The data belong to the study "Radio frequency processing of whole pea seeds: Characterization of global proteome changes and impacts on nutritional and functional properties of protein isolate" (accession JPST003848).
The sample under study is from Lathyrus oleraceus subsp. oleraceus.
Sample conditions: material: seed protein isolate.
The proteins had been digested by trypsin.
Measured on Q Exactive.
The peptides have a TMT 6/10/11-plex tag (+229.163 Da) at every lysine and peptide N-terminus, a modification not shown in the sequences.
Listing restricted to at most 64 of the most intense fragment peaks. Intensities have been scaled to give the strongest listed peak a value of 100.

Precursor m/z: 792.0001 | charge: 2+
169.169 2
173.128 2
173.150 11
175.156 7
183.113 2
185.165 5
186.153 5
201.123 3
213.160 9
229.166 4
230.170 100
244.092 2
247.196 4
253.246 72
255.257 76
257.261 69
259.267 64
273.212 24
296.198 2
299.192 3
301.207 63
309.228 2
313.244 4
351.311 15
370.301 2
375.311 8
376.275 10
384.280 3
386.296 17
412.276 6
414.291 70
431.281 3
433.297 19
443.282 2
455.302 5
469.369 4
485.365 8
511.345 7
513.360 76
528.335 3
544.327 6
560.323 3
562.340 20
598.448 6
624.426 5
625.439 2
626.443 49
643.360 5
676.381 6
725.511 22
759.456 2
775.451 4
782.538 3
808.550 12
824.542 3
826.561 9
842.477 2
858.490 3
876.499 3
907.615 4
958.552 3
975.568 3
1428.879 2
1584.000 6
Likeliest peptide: AIVIVT(-18.01)VNEGK
How sure: strong
Could also be: none
Molecular formula: C67[13C]8H129N15[15N]2O19
Share of listed intensity explained: 55%
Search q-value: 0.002
Neutral mass: 1581.986 Da
Order not shown by the fragments: none
Assigned peaks: 376.275 [y_1], 433.297 [y_2], 562.340 [y_3], 676.381 [y_4], 775.451 [y_5], 858.490 [y_6], 301.207 [b_1], 414.291 [b_2], 513.360 [b_3], 626.443 [b_4], 725.511 [b_5], 808.550 [b_6], 907.615 [b_7], 544.327 [y_3-18], 273.212 [a_1], 386.296 [a_2], 485.365 [a_3], 598.448 [a_4], 183.113 [int VT(-18.01)], 185.165 [int IV-28], 213.160 [int IV], 244.092 [int NE], 296.198 [int IVT(-18.01)], 230.170 [cleaved tag]